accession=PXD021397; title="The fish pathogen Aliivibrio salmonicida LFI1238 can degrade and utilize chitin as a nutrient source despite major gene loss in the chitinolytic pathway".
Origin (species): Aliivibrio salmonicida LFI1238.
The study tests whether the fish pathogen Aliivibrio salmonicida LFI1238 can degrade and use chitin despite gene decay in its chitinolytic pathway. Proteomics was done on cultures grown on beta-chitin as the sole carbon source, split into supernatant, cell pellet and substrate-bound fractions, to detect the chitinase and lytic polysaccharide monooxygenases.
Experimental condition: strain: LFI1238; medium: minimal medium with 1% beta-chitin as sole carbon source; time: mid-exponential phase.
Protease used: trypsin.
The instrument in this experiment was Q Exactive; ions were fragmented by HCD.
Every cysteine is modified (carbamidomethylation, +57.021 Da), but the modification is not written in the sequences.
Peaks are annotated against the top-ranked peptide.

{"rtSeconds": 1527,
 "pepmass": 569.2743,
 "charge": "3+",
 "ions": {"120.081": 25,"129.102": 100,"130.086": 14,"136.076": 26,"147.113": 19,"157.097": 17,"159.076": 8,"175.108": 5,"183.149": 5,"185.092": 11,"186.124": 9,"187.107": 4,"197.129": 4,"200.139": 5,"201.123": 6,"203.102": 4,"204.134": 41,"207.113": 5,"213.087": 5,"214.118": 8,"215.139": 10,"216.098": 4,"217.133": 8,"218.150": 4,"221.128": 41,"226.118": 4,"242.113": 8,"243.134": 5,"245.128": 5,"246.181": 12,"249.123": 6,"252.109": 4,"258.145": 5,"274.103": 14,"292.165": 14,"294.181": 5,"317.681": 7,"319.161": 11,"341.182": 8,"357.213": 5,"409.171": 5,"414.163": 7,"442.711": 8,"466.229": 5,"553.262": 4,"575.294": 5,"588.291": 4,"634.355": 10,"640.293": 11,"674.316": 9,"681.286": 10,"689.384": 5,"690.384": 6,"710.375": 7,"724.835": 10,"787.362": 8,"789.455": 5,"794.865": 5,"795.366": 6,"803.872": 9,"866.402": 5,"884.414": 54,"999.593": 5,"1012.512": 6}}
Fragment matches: y1 (147.113) | y2 (204.134) | y3 (319.161) | y4 (466.229) | y5 (553.262) | y6 (640.293) | y7 (787.362) | y8 (884.414) | y8²⁺ (442.711) | y9 (1012.512) | y10²⁺ (588.291) | y12²⁺ (674.316) | y13²⁺ (724.835) | y15²⁺ (803.872) | b2 (157.097) | b3 (258.145) | y1-NH3 (130.086) | y2-H2O (186.124) | y2-NH3 (187.107) | y8-H2O (866.402) | y15-H2O²⁺ (794.865) | y15-NH3²⁺ (795.366) | b4-H2O (341.182) | a2 (129.102) | GT internal (159.076) | TT-CO internal (175.108) | TT-H2O internal (185.092) | TT internal (203.102) | PF-CO internal (217.133) | PF internal (245.128) | TGD internal (274.103) | YK internal (292.165) | PFSSFD internal (681.286) | imm F (120.081) | imm Y (136.076)
Candidate: VGTTGDYKPFSSFDGK (prob. 0.99)
Share of listed intensity explained: 71% | Bond coverage: 14 of 15 | Protein: Extracellular solute-binding protein (VSAL_I1534, B6ELB6) | Measured neutral mass: 1704.801 Da | Order not fixed by the main ion series: G5-D6